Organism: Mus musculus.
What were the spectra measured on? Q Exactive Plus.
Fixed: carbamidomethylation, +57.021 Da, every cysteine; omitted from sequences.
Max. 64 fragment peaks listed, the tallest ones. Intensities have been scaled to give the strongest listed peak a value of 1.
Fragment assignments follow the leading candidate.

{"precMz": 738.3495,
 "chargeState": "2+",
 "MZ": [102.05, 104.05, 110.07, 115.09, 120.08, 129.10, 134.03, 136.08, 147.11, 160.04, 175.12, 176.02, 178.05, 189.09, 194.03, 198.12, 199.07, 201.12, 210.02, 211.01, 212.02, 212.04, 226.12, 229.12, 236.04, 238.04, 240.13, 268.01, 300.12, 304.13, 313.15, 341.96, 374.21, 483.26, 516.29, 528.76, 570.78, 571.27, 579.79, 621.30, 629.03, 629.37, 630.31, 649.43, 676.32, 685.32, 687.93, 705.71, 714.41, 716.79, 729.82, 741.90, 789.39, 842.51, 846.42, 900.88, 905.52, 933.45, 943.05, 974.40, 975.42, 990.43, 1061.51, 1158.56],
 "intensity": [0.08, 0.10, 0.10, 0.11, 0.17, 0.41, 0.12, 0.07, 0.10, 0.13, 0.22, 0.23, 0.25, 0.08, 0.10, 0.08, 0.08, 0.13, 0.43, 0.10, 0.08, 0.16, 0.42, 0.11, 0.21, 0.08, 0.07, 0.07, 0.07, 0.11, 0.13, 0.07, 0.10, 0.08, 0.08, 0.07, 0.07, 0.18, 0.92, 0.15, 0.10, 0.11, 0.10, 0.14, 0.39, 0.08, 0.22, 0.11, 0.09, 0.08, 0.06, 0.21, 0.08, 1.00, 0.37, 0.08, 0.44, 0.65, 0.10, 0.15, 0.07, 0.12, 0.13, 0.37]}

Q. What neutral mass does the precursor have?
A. Using (m/z − 1.00728) × 2, the mass is 1474.684 Da.

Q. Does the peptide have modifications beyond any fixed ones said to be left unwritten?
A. No, there is none to report.

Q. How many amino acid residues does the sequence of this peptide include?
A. Its length is 15 residues.

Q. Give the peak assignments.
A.
m/z 102.05: a1
m/z 175.12: y1
m/z 189.09: a2
m/z 199.07: b2-H2O
m/z 300.12: b3-H2O
m/z 313.15: int(PQS)
m/z 374.21: y4
m/z 483.26: int(PQSGI)
m/z 516.29: y6
m/z 570.78: y12-H2O 2+
m/z 571.27: y12-NH3 2+
m/z 579.79: y12 2+
m/z 621.30: y13-H2O 2+
m/z 630.31: y13 2+
m/z 676.32: y7
m/z 846.42: y9
m/z 933.45: y10
m/z 1061.51: y11
m/z 1158.56: y12

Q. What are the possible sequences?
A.
- ESTPQSGICAAAAGR: 0.99

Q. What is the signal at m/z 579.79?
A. The ion y12 2+ accounts for m/z 579.79: the last 12 residues (PQSGICAAAAGR), charge 2+.

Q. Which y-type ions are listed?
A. y1, y4, y6, y7, y9, y10, y11, y12 and y13.